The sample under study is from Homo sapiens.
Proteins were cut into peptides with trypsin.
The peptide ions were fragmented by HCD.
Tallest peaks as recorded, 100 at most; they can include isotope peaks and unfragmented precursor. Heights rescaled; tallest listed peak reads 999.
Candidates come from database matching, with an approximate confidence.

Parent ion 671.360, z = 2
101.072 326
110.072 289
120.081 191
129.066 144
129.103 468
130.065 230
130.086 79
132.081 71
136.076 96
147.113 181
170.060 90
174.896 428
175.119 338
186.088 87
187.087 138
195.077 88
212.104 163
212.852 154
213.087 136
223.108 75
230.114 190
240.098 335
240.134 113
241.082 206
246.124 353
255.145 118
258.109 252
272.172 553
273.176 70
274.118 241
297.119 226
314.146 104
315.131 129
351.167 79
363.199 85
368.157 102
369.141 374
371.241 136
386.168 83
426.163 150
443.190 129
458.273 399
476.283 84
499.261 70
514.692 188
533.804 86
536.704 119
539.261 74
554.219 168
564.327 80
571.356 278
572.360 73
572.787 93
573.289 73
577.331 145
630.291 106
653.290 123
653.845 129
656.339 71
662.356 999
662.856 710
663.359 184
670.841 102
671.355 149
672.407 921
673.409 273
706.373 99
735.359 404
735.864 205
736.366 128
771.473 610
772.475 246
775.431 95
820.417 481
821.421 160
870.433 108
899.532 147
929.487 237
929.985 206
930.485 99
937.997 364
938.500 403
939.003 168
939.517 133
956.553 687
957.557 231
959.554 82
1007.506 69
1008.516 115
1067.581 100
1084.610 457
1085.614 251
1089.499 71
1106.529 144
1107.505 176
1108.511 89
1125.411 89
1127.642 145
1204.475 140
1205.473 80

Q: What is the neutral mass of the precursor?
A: Neutral mass: 1340.705 Da; formula: (m/z − 1.00728) × 2.

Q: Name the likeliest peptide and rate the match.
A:
* QEQGQVTLSVPR [99%]

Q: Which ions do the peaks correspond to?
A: 662.356: p-H2O++; 662.856: p-H2O++ isotope; 956.553: y(9); 771.473: y(7); 272.172: y(2); 1084.610: y(10); 458.273: y(4); 369.141: b(3)-NH3; 175.119: y(1); 240.098: b(2)-H2O; 101.072: a(1); 571.356: y(5); 258.109: b(2); 1085.614: y(10) isotope; 772.475: y(7) isotope; 957.557: y(9) isotope; 297.119: int. EQG-H2O; 241.082: b(2)-NH3; 230.114: a(2); 663.359: p-H2O++ 2nd isotope; 554.219: b(5)-NH3; 426.163: b(4)-NH3; 899.532: y(8); 371.241: y(3); 443.190: b(4); 315.131: int. EQG; 653.290: b(6)-NH3; 255.145: y(2)-NH3; 314.146: int. QGQ; 368.157: b(3)-H2O; 1067.581: y(10)-NH3; 186.088: int. QG; 533.804: y(10)-H2O++; 386.168: b(3); 572.360: y(5) isotope; 273.176: y(2) isotope

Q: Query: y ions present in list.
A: y1, y2, y3, y4, y5, y7, y8, y9 and y10.

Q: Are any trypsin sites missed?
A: Zero.